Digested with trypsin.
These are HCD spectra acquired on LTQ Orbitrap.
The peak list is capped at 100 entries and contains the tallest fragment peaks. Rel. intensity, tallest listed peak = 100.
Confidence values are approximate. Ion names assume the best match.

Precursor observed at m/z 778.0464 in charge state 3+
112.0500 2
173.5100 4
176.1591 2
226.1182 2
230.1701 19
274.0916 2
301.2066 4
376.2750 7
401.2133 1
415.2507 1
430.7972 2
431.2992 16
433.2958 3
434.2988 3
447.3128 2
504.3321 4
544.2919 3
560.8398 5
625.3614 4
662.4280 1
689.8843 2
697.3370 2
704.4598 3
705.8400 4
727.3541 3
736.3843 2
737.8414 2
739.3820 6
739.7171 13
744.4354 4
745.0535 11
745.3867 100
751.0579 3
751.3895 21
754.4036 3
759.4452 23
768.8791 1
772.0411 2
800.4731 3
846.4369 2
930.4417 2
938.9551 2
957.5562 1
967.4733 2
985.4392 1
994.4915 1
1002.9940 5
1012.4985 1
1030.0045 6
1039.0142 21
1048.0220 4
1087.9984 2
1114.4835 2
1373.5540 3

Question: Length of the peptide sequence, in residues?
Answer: Residue count: 17.

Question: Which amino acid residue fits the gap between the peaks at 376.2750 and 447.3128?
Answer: The separation is 71.0378, consistent with alanine (A) at residue mass 71.0371.

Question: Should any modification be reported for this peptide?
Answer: Yes, modified as follows: a TMT 6/10/11-plex tag on the N-terminus, phosphorylation on S7, a TMT 6/10/11-plex tag on K14 and a TMT 6/10/11-plex tag on K17.

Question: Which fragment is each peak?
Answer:
- 376.2750: y1
- 447.3128: y2
- 504.3321: y3
- 431.2992: y4²⁺
- 560.8398: y7²⁺
- 625.3614: y8²⁺
- 689.8843: y9²⁺
- 754.4036: y10²⁺
- 301.2066: b1
- 415.2507: b3
- 544.2919: b4
- 967.4733: y16-H3PO4²⁺
- 727.3541: b7-H3PO4
- 985.4392: b9-H3PO4
- 1114.4835: b10-H3PO4
- 1373.5540: b13-H3PO4
- 745.3867: parent-H3PO4³⁺
- 772.0411: parent-H2O³⁺
- 230.1701: whole tag

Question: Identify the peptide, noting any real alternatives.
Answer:
1. (tmt)-AGGEGGS(ph)EEEGSDK(tmt)GAK(tmt) (99%)

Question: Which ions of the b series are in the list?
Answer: b1, b3 and b4.

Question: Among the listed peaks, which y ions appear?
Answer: y1, y2, y3, y4, y7, y8, y9 and y10.

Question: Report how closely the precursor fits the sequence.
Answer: The calculated m/z equals 778.0473; accordingly, the error equals -1.1 ppm.

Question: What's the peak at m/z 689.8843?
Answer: m/z 689.8843 is labelled y9²⁺, which refers to the last 9 residues (EEGSDKGAK), charge 2+.